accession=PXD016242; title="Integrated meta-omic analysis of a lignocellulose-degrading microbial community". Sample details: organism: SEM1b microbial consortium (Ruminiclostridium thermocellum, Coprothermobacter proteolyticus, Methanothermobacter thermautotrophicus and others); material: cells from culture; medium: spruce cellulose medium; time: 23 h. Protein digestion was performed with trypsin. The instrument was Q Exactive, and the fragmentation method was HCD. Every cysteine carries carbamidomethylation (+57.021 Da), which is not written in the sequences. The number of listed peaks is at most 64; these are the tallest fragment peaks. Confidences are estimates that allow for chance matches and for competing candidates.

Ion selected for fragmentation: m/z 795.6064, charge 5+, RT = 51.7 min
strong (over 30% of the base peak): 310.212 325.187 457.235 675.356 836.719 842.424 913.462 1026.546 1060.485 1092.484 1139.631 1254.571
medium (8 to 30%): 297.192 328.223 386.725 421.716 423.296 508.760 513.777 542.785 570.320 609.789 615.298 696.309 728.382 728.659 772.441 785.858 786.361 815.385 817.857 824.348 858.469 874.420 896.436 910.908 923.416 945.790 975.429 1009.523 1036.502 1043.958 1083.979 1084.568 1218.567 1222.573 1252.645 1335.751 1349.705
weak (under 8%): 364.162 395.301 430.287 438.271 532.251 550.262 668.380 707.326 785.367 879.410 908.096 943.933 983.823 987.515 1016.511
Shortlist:
1) KIDEELNAILLTIPNIPHESVPM[Oxidation]GDSDEDNVEVRR 99%
PTMs: oxidation on M23
Chemical formula: C169H277N47O61S
Precursor error: +5.5 ppm
Share of listed intensity explained: 77%
Cleavages seen: 18 of 34
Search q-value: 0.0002
Protein: Serine--tRNA ligase (serS, A3DI04)
Residues: 91-125
Precursor neutral mass: 3972.996 Da
Residues the ladder does not order: K1-E5, P14-I16, S20-V21, P22-D25, S26-D27, E28-D29, N30-E32, V33-R35
Fragment ions: 310.21 [LLT-18 internal], 325.19 [IPN internal], 328.22 [LLT internal], 364.16 [PHE internal], 386.73 [y6^2+], 421.72 [b7^2+], 430.29 [y3], 438.27 [IPNI internal], 457.24 [b8^2+], 508.76 [y8^2+], 513.78 [b9^2+], 550.26 [PHESV internal], 570.32 [b10^2+], 609.79 [y10^2+], 615.30 [b5], 668.38 [b12-18^2+], 696.31 [y18^3+], 728.38 [b6], 728.66 [y19^3+], 772.44 [y6], 785.86 [y14-64^2+], 786.36 [y14-64^2+ iso1], 817.86 [y14^2+], 836.72 [y22^3+], 842.42 [b7], 874.42 [y23^3+], 896.44 [b8-17], 908.10 [y24^3+], 910.91 [y16^2+], 913.46 [b8], 945.79 [y25^3+], 975.43 [y17^2+], 1009.52 [b9-17], 1016.51 [y8], 1026.55 [b9], 1043.96 [y18^2+], 1060.49 [y19-64^2+], 1083.98 [y19-17^2+], 1092.48 [y19^2+], 1139.63 [b10], 1218.57 [y10], 1222.57 [y22-64^2+], 1254.57 [y22^2+], 1335.75 [b12-18]
Likely co-fragmented peptide: FVIDDSM[Oxidation]VLPPAPEGAEVEVVR/3 at m/z 795.74, with 824.35 [b7], 858.47 [y8], 923.42 [b8], 987.52 [y9], 1036.50 [b9], 1084.57 [y10], 1252.65 [y12], 1349.71 [y13]